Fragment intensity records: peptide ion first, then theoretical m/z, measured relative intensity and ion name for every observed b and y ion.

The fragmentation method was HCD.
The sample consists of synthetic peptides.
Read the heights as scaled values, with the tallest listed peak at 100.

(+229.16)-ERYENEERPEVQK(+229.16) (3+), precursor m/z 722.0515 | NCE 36
359.213   9 = b1
376.276   17 = y1
415.253   11 = y5(2+)
493.303   23 = y6(2+)
504.334   14 = y2
515.314   9 = b2
525.756   9 = b6(2+)
557.825   100 = y7(2+)
590.278   6 = b7(2+)
603.403   17 = y3
668.328   49 = b8(2+)
679.367   23 = y9(2+)
732.445   6 = y4
781.376   17 = b10(2+)
807.420   11 = b4
825.420   17 = y11(2+)
829.498   60 = y5
894.939   6 = b12(2+)
903.471   9 = y12(2+)
921.463   6 = b5
1050.505   34 = b6
1179.548   11 = b7

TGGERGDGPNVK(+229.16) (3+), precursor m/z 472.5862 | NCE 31
159.076   12 = b2
343.724   7 = y4(2+)
376.276   100 = y1
471.207   4 = b10(2+)
475.344   36 = y2
589.387   23 = y3
657.852   46 = y11(2+)
673.290   14 = b7
730.311   59 = b8
743.461   6 = y5
941.407   34 = b10

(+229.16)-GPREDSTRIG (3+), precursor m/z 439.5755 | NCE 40
189.123   15 = y2
270.676   11 = b3(2+)
287.192   45 = b1
335.198   6 = b4(2+)
345.224   10 = y3
392.711   38 = b5(2+)
436.227   73 = b6(2+)
446.272   100 = y4
486.751   19 = b7(2+)
515.767   6 = y9(2+)
533.304   43 = y5
648.331   18 = y6
777.374   12 = y7

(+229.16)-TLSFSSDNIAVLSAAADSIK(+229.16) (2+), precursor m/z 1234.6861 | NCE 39
331.218   40 = b1
376.276   85 = y1
444.302   44 = b2
489.360   18 = y2
531.334   39 = b3
576.392   100 = y3
678.402   22 = b4
691.419   21 = y4
762.456   22 = y5
765.434   23 = b5
833.493   24 = y6
852.466   11 = b6
904.530   16 = y7
967.493   54 = b7
991.562   32 = y8
1081.536   54 = b8
1104.646   36 = y9
1194.620   30 = b9
1203.715   16 = y10
1265.657   39 = b10
1274.752   19 = y11
1364.726   30 = b11
1387.836   8 = y12
1501.879   7 = y13

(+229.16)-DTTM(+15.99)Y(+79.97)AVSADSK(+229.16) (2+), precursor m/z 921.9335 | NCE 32
345.197   33 = b1
376.276   18 = y1
446.245   18 = b2
463.308   100 = y2
547.292   15 = b3
578.335   12 = y3
649.372   10 = y4
694.328   5 = b4
736.404   29 = y5
835.472   10 = y6
906.509   10 = y7
937.358   4 = b5
1008.395   5 = b6
1107.463   6 = b7
1149.539   5 = y8
1265.532   2 = b9
1296.574   2 = y9
1380.559   10 = b10
1397.622   2 = y10
1498.670   2 = y11

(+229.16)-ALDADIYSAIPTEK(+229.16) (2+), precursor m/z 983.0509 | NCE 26
301.207   10 = b1
376.276   19 = y1
414.291   10 = b2
505.318   5 = y2
529.318   39 = b3
600.355   7 = b4
606.366   2 = y3
703.419   100 = y4
715.382   37 = b5
816.503   11 = y5
828.466   18 = b6
887.540   7 = y6
974.572   14 = y7
991.530   8 = b7
1078.562   4 = b8
1137.635   8 = y8
1149.599   9 = b9
1250.719   8 = y9
1262.683   23 = b10
1365.746   2 = y10
1436.783   7 = y11
1551.810   2 = y12
1589.826   2 = b13
1664.894   1 = y13

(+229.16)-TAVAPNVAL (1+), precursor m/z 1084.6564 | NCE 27
331.218   4 = b1
402.255   11 = b2
501.323   43 = b3
513.303   11 = y5
572.361   100 = b4
584.340   7 = y6
669.413   1 = b5
683.409   1 = y7
754.446   1 = y8
783.456   10 = b6
882.525   32 = b7
953.562   26 = b8

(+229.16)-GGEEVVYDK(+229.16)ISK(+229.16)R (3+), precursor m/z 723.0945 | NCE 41
175.119   59 = y1
287.192   19 = b1
310.208   2 = y3(2+)
344.213   11 = b2
366.750   3 = y4(2+)
473.256   33 = b3
532.377   5 = y2
545.379   100 = y5(2+)
602.298   60 = b4
602.893   6 = y6(2+)
619.409   11 = y3
684.424   6 = y7(2+)
701.367   45 = b5
718.395   16 = b9(2+)
732.493   6 = y4
733.958   7 = y8(2+)
774.937   5 = b10(2+)
783.493   7 = y9(2+)
800.435   24 = b6
848.014   4 = y10(2+)
941.046   2 = y12(2+)
963.498   6 = b7
997.082   24 = b12(2+)
1078.525   30 = b8
1089.751   5 = y5
1204.778   4 = y6
1367.841   5 = y7
1466.910   3 = y8

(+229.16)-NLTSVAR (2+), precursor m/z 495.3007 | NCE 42
175.119   100 = y1
246.156   8 = y2
344.213   32 = b1
345.224   6 = y3
432.257   8 = y4
457.297   22 = b2
533.304   12 = y5
558.345   27 = b3
645.377   61 = b4
646.388   27 = y6
744.445   19 = b5

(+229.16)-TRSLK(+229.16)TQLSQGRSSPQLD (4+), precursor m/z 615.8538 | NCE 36
134.045   13 = y1
244.163   2 = b2(2+)
247.129   16 = y2
425.271   5 = b7(3+)
462.966   4 = b8(3+)
491.977   3 = b9(3+)
534.663   4 = b10(3+)
605.704   4 = b12(3+)
634.714   2 = b13(3+)
637.403   3 = b7(2+)
663.725   19 = b14(3+)
693.945   2 = b8(2+)
696.076   10 = b15(3+)
710.732   2 = y17(3+)
737.461   1 = b9(2+)
738.762   100 = b16(3+)
776.457   3 = b17(3+)
859.427   2 = y8
987.485   1 = y9
1074.517   2 = y10

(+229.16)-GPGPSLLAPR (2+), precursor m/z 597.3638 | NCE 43
175.119   42 = y1
272.172   54 = y2
287.192   69 = b1
343.209   24 = y3
377.235   3 = y7(2+)
384.244   5 = b2
441.266   39 = b3
456.293   18 = y4
569.377   11 = y5
625.351   87 = b5
656.409   7 = y6
738.435   100 = b6
753.462   18 = y7
810.483   16 = y8
851.519   43 = b7
907.536   36 = y9
922.556   19 = b8

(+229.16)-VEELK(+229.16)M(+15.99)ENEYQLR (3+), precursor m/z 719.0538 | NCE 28
175.119   100 = y1
288.203   14 = y2
329.239   46 = b1
416.262   11 = y3
458.281   43 = b2
529.337   64 = b5(2+)
579.325   57 = y4
587.324   61 = b3
602.854   7 = b6(2+)
667.375   11 = b7(2+)
700.408   32 = b4
708.367   14 = y5
724.397   11 = b8(2+)
784.919   4 = y10(2+)
788.918   29 = b9(2+)
822.410   43 = y6
849.440   4 = y11(2+)
870.450   14 = b10(2+)
913.961   7 = y12(2+)
934.479   18 = b11(2+)
951.453   32 = y7
991.021   14 = b12(2+)

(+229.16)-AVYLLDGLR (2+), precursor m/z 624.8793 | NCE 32
175.119   20 = y1
301.207   15 = b1
345.224   100 = y3
400.276   16 = b2
460.251   2 = y4
563.339   14 = b3
573.336   2 = y5
676.423   16 = b4
686.420   2 = y6
789.507   6 = b5
849.483   6 = y7
904.534   34 = b6
948.551   6 = y8
961.556   9 = b7
1074.640   3 = b8